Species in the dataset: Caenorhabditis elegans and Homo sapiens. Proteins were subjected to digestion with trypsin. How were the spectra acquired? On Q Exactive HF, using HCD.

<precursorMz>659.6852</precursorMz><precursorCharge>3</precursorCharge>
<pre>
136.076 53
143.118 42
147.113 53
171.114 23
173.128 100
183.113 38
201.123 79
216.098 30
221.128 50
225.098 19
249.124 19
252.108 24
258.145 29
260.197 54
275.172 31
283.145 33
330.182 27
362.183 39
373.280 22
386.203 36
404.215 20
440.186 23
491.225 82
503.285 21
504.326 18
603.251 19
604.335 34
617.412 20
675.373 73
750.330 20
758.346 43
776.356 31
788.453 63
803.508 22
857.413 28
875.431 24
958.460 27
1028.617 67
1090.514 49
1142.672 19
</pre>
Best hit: [Gln->pyro-Glu]-QLHEPSTVTNVLATVEQK
How sure: 99%
Also possible: n/a
Modifications: cyclisation to pyroglutamate on the N-terminus | Formula: C86H141N23O30 | Precursor mass error: +6.2 ppm | Share of listed intensity explained: 62% | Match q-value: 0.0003 | From protein: Receptor expression-enhancing protein (yop-1, Q9N4G8) | Protein's organism: Caenorhabditis elegans | Neutral mass: 1976.034 Da
Matched peaks:
147.11,y_1
173.13,TV-CO internal
183.11,TV-H2O internal
201.12,TV internal
216.10,TN internal
258.15,y_2-NH3
275.17,y_2
362.18,b_3
386.20,y_3-H2O
404.22,y_3
491.23,b_4
503.29,y_4
604.34,y_5
675.37,y_6
758.35,b_7-H2O
776.36,b_7
788.45,y_7
857.41,b_8-H2O
875.43,b_8
958.46,b_9-H2O
1090.51,b_10